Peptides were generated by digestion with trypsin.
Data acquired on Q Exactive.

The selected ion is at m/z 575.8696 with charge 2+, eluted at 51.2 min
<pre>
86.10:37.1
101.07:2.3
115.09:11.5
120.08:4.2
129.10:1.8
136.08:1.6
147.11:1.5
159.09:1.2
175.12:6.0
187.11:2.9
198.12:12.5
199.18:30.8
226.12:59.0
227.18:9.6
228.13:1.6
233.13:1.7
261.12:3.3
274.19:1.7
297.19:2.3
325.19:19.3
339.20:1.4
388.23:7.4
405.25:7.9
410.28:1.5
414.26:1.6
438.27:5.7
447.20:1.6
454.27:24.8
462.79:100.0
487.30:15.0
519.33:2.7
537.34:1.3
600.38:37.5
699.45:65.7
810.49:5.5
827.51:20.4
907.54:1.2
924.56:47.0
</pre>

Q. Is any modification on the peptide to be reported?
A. None.

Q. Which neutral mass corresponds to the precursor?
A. Taking the proton mass 1.00728 off the m/z and then multiplying by 2 gives 1149.725 Da.

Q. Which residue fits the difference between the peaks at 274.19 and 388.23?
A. The peaks are 114.04 apart, matching asparagine (N) with residue mass 114.04.

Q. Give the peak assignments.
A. 462.79 (y8^2+), 699.45 (y6), 226.12 (int PQ), 924.56 (y8), 600.38 (y5), 86.10 (L/I immonium), 199.18 (a2), 454.27 (y8-17^2+), 827.51 (y7), 325.19 (int PQV), 487.30 (y4), 198.12 (int PQ-28), 227.18 (b2), 388.23 (y3), 175.12 (y1), 438.27 (int LPQV), 810.49 (y7-17), 519.33 (y9^2+), 101.07 (Q immonium), 274.19 (y2), 228.13 (int QV), 414.26 (y7^2+), 339.20 (int LPQ), 537.34 (int PQVLV), 907.54 (y8-17)

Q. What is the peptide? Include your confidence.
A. LLPQVLVNVR
Conf.: very strong
Could also be: n/a

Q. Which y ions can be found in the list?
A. y1, y2, y3, y4, y5, y6, y7, y8 and y9.